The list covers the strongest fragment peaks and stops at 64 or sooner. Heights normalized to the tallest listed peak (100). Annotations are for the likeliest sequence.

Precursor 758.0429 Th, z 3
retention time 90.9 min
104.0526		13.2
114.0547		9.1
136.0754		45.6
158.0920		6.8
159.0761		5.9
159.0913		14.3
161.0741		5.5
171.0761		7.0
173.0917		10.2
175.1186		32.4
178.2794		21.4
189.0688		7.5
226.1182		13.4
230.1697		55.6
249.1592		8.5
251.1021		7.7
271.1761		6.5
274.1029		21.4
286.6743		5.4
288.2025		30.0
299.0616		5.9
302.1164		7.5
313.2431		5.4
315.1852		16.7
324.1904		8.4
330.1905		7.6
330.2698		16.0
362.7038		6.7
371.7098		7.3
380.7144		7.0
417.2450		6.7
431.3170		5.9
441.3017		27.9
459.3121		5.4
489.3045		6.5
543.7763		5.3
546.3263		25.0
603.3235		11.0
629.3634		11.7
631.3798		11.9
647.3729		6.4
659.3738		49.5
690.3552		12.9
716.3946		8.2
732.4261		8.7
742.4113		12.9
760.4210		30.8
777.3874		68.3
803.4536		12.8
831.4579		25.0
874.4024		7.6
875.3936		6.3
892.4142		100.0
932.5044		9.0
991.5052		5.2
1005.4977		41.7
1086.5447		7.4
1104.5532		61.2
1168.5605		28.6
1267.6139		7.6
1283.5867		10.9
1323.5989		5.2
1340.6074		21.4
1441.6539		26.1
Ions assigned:
m/z 892.4142: y7
m/z 777.3874: y6
m/z 1104.5532: b9
m/z 230.1697: cleaved tag
m/z 659.3738: b4
m/z 136.0754: Y immonium
m/z 1005.4977: y8
m/z 175.1186: y1
m/z 760.4210: b5
m/z 288.2025: y2
m/z 1168.5605: y9
m/z 441.3017: int(K[+229.1629]T-H2O)
m/z 1441.6539: y12
m/z 831.4579: b6
m/z 546.3263: int(GMK[+229.1629])
m/z 1340.6074: y11
m/z 274.1029: int(TGD)
m/z 159.0913: W immonium
m/z 104.0526: M immonium
m/z 742.4113: b5-H2O
m/z 690.3552: y5
m/z 631.3798: a4
m/z 603.3235: y4
m/z 1283.5867: y10
m/z 173.0917: int(TA)
m/z 114.0547: b1
m/z 932.5044: b7
m/z 732.4261: a5
m/z 874.4024: y7-H2O
m/z 330.1905: b4++
m/z 1267.6139: b10
m/z 302.1164: b3
m/z 189.0688: int(GM)
m/z 1086.5447: b9-H2O
m/z 371.7098: b5-H2O++
m/z 380.7144: b5++
m/z 171.0761: b2
m/z 158.0920: y1-NH3
m/z 417.2450: y3
m/z 489.3045: int(MK[+229.1629])
m/z 271.1761: y2-NH3
m/z 647.3729: int(GMK[+229.1629]T)
m/z 875.3936: y7-NH3
m/z 431.3170: int(K[+229.1629]T-CO)
m/z 159.0761: int(TG)
m/z 161.0741: int(GM-CO)
m/z 459.3121: int(K[+229.1629]T)
m/z 543.7763: b9-H2O++
Putative IDs:
  [+42.0106]-AGMK[+229.1629]TATGDYIDSSWELR 0.99
Modified residues: acetylation on the N-terminus and a TMT 6/10/11-plex tag on K4 | Formula: C96[13C]4H155N24[15N]O33S | Mass error: +1.1 ppm | Share of listed intensity explained: 86% | Cleavages seen: 17 of 17 | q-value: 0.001 | Measured neutral mass: 2271.107 Da

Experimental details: The study covers Canis lupus familiaris and Angiostrongylus vasorum. Sample conditions: material: plasma (citrate); health: healthy; tmt channels: Angiostrongylus vasorum ESP-treated and PBS control, 5 dogs each; extract: post-polymer N-terminal peptides (TAILS). Digestion protease: trypsin. Instrument and fragmentation method: Orbitrap Fusion Lumos, HCD.